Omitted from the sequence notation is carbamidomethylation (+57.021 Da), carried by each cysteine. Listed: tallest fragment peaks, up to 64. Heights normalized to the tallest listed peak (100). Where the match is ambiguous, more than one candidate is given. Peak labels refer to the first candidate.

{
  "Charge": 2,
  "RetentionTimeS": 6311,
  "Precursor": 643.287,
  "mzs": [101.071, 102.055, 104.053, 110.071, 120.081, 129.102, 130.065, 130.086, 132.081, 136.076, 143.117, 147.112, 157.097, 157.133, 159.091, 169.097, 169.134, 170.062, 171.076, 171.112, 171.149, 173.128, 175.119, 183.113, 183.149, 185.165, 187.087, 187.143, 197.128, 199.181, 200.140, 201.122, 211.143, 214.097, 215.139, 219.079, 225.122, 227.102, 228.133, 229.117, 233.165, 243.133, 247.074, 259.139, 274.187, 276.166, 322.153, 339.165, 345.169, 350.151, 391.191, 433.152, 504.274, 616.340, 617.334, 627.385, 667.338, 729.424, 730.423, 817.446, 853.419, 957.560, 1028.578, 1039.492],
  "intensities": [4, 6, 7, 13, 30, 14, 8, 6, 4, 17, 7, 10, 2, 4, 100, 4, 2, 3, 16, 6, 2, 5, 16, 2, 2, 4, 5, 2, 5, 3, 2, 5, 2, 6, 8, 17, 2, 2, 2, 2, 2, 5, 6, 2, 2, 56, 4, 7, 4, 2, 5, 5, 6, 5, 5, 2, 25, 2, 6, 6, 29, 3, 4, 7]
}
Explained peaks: y1 +R 175.119; y2 +T 276.166; y3 +D 391.191; y4 +L 504.274; y5 +Y 667.338; y6 +W 853.419; y7 +W 1039.492; b2 +DM 247.074; b3 +W 433.152; y2-NH3 259.139; a2 219.079; internal-LD-CO 201.122; internal-LD 229.117; internal-WY-CO 322.153; internal-WY 350.151; Imm-M 104.053; Imm-Y 136.076; Imm-W 159.091
Suggested sequence: DMWWYLDTR - near certain
Cleavages seen: 7 of 8
Measured neutral mass: 1284.559 Da
Order not shown by the fragments: D1-M2

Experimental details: Sample details: organism: human gut metagenome; material: feces. Enzyme: trypsin. Spectra from Q Exactive HF.